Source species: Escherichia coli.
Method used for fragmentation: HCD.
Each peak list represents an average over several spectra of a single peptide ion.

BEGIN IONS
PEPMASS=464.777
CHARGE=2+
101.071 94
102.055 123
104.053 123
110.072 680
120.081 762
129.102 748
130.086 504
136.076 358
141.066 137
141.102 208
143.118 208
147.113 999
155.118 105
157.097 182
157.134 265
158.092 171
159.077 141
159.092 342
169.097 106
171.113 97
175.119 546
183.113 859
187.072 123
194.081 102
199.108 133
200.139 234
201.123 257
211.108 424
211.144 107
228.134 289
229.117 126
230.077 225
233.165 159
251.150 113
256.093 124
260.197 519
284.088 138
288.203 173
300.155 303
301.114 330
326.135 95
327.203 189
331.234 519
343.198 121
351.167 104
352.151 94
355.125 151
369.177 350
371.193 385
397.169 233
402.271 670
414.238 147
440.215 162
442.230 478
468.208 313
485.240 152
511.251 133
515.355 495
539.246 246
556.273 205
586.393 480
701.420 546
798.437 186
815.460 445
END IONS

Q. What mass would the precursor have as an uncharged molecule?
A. Mass (neutral) 927.539 Da, computed as (m/z − 1.00728) × 2.

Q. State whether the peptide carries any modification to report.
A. Yes, the peptide is modified: deamidation on N3.

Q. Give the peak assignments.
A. y1 = 147.11, y2 = 260.20, y3 = 331.23, y4 = 402.27, y5 = 515.36, y6 = 586.39, y7 = 701.42, y8 = 815.46, b2 = 228.13, y1-H2O = 129.10, y1-NH3 = 130.09, y8-NH3 = 798.44, b2-NH3 = 211.11, b3-NH3 = 326.14, b4-NH3 = 397.17, a2 = 200.14, int. N(+0.98)AL = 300.16, int. NN(+0.98)A = 301.11, int. ALAA = 327.20, int. N(+0.98)ALA = 371.19

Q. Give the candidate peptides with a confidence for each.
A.
1. LNN(+0.98)ALAAIK - 0.98

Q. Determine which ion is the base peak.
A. The peak at m/z 147.113 belongs to y1, i.e. the last residue (K), charge 1+.